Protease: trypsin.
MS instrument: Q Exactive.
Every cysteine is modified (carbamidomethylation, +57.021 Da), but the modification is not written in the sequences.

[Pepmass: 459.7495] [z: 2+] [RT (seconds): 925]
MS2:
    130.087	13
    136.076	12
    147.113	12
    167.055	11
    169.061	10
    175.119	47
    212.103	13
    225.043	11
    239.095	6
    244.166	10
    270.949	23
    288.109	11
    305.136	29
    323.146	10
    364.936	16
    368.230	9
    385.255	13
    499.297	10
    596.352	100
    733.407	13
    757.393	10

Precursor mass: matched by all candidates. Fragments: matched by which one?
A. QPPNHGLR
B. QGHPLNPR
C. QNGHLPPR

QGHPLNPR, option B. Count of matched b and y ions: 1 for A, 5 for B and 1 for C.

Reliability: 99%
Peaks accounted for:
mz,ion
169.061,b2-NH3
175.119,y1
212.103,int. NP
305.136,b3-H2O
323.146,b3
499.297,y4
596.352,y5
733.407,y6